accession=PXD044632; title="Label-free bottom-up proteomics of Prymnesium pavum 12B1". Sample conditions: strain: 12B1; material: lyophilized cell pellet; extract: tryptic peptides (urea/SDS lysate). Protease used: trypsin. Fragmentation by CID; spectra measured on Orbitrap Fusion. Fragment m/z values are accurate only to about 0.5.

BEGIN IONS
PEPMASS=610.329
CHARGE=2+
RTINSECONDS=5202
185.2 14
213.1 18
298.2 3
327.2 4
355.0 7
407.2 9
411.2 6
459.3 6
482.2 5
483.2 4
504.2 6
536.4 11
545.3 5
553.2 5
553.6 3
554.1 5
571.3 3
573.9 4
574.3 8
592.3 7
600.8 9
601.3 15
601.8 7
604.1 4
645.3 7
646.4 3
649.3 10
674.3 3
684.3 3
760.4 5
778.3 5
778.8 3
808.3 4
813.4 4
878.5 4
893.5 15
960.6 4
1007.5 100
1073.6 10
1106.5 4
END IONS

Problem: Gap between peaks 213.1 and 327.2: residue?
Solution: The residue mass of asparagine (N) is 114.0, which matches the gap of 114.1.

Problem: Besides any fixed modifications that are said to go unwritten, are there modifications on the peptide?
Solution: No reportable modification.

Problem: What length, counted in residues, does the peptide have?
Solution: Residues: 10.

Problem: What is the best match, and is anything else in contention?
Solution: LVNDELEFIK
Assignment confidence: very high, 99%
Alternatives: none

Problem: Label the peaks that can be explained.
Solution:
y8	1007.5
b2	213.1
p-18^2	601.3
y7	893.5
a2	185.2
y4	536.4
y5	649.3
b9	1073.6
y3	407.2
y8^2	504.2
y6	778.3
y6-18	760.4
b5-18	553.2
b3	327.2
b7	813.4
b8	960.6
y9	1106.5
b6	684.3
b5	571.3

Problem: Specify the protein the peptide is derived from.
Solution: Uncharacterized protein (AB1Y20_022588, A0AB34JJ98), residues 56 to 65.